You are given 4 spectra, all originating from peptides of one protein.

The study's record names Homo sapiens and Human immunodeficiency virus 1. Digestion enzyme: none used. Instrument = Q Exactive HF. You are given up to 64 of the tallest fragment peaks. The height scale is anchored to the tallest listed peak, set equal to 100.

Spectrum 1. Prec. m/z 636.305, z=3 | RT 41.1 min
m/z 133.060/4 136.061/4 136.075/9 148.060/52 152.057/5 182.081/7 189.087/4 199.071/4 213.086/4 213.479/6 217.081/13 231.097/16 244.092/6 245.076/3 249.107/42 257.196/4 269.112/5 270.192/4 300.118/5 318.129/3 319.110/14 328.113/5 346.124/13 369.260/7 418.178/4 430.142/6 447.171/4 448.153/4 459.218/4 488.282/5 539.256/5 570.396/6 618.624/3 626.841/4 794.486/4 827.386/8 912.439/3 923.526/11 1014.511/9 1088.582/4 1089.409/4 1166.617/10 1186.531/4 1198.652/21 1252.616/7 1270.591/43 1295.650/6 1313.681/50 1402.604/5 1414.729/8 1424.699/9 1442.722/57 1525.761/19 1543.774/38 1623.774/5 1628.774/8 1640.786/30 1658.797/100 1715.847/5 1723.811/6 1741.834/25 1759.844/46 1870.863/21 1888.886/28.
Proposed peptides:
1. KKSLLSHEFQDETDTE (99%)
Peak annotations:
  148.060 y1
  189.087 internal-TD-CO
  199.071 internal-TD-H2O
  217.081 internal-TD
  231.097 y2-H2O
  244.092 internal-QD
  245.076 internal-DE
  249.107 y2
  257.196 b2
  300.118 internal-TDT-H2O
  318.129 internal-TDT
  346.124 y3-H2O
  447.171 y4-H2O
  570.396 b5
  794.486 b7
  923.526 b8
  1198.652 b10
  1313.681 b11
  1414.729 a12
  1442.722 b12
  1525.761 b13-H2O
  1543.774 b13
  1640.786 b14-H2O
  1658.797 b14
  1741.834 b15-H2O
  1759.844 b15

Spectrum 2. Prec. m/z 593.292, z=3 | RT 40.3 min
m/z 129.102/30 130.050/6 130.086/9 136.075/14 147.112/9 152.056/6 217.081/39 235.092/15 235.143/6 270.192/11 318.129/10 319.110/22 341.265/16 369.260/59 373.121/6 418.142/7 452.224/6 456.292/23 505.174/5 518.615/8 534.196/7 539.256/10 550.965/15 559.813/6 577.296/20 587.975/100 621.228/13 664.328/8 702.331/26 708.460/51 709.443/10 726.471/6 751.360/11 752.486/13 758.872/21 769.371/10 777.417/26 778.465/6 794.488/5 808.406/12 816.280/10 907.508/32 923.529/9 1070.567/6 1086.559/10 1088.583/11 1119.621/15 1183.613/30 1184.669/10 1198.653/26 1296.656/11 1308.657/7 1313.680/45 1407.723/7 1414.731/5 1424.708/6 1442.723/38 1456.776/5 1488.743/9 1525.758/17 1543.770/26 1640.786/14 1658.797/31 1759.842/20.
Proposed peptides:
1. KKSLLSHEFQDETDT (99%)
Peak annotations:
  129.102 b2^2
  217.081 y2-H2O
  235.092 y2
  318.129 y3-H2O
  794.488 b7
  923.529 b8
  1198.653 b10
  1296.656 b11-NH3
  1313.680 b11
  1414.731 a12
  1424.708 b12-H2O
  1442.723 b12
  1525.758 b13-H2O
  1543.770 b13
  1640.786 b14-H2O
  1658.797 b14

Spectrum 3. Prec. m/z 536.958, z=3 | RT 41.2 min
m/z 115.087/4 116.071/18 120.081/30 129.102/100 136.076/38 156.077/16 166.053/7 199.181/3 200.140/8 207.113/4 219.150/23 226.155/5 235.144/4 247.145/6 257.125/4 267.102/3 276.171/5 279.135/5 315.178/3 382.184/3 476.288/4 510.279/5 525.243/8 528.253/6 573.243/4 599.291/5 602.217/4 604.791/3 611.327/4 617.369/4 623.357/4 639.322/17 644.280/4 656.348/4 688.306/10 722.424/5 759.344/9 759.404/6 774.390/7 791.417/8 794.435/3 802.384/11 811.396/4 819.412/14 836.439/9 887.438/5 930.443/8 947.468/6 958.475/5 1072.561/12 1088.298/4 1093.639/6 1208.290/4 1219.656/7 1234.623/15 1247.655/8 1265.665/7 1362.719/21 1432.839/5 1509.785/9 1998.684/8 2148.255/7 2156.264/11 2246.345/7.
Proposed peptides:
1. VFKYLAKAYASNHP (99%)
Peak annotations:
  116.071 y1
  120.081 imm. F
  136.076 imm. Y
  219.150 a2
  247.145 b2
  476.288 internal-KYLA
  525.243 y5
  688.306 y6
  722.424 b6
  759.344 y7
  887.438 y8
  958.475 y9
  1234.623 y11
  1362.719 y12
  1509.785 y13

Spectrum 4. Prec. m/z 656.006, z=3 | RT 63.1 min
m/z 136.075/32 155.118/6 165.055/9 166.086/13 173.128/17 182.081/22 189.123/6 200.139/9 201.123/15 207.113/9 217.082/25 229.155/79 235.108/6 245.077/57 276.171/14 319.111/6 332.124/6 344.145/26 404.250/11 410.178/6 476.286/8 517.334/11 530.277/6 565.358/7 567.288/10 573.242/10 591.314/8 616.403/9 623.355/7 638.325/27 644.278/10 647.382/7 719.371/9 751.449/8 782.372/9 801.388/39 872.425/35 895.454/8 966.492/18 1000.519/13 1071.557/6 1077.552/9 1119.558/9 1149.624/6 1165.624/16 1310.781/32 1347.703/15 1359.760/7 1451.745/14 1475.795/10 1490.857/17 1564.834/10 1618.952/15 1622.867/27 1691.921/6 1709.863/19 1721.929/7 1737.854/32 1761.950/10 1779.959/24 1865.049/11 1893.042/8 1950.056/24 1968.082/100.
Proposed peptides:
1. DEVFKYLAKAYASNHPI (99%)
Peak annotations:
  136.075 imm. Y
  200.139 internal-AK
  207.113 internal-AY-CO
  217.082 a2
  229.155 y2
  235.108 internal-AY
  245.077 b2
  276.171 internal-FK
  344.145 b3
  410.178 internal-ASNH
  476.286 internal-KYLA
  567.288 y5
  638.325 y6
  782.372 b6
  801.388 y7
  872.425 y8
  895.454 b7
  966.492 b8
  1000.519 y9
  1071.557 y10
  1077.552 b9-NH3
  1165.624 b10
  1347.703 y12
  1475.795 y13
  1622.867 y14
  1709.863 a15
  1721.929 y15
  1737.854 b15
Likely also present: DSFKLQTKEFQVLKSLG (3+, m/z 656.70): y2 189.123, y4 404.250, y5 517.334, b5 591.314, y6 616.403, b6 719.371, b12 1451.745, y13 1490.857, b13 1564.834, y14 1618.952, b15 1779.959, b16 1893.042

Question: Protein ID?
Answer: Carboxypeptidase D (CPD, O75976, Homo sapiens).

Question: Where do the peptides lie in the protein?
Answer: DEVFKYLAKAYASNHPI (285-301), VFKYLAKAYASNHP (287-300), KKSLLSHEFQDETDT (1356-1370), KKSLLSHEFQDETDTE (1356-1371).

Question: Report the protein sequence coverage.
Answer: The covered part amounts to 33 of 1380 residues (2%).